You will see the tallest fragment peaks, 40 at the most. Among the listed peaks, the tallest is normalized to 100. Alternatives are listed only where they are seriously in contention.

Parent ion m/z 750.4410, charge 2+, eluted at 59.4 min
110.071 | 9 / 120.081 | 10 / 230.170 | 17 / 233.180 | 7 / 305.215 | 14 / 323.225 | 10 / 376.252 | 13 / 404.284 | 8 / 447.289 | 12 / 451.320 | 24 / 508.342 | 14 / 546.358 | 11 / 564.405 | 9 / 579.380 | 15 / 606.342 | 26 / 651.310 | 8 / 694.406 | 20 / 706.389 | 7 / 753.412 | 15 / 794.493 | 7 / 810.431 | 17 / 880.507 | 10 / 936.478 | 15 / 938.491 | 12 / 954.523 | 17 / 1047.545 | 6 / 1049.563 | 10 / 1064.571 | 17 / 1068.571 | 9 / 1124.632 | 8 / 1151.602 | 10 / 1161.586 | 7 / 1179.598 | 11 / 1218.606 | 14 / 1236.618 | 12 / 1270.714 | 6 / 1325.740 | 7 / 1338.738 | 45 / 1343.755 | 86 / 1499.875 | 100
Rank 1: [TMTpro]-AAVC[Carbamidomethyl]TELK[TMTpro]
Chance of being right: 99%
PTMs: a TMTpro tag on the N-terminus, carbamidomethylation on C4 and a TMTpro tag on K8; Calculated mass: 1498.8674 Da; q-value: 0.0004; Precursor neutral mass: 1498.867 Da; Order not shown by the fragments: T5-E6
Marked peaks:
  1499.875 precursor
  451.320 y1
  954.523 y5
  936.478 b6
  305.215 whole tag
  376.252 b1
  447.289 b2
  546.358 b3
  1049.563 b7
  564.405 y2
  1124.632 y7
  794.493 y4
  706.389 b4

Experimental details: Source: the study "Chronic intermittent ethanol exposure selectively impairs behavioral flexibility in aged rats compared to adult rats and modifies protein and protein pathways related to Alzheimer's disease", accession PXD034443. Taxon: Rattus norvegicus. Experimental condition: material: hippocampus; time: young adult (8 weeks old at start); tmt mix: ethanol gavage and water gavage rats; fraction: 4. The digestion used trypsin. The peptides were measured on Q Exactive HF.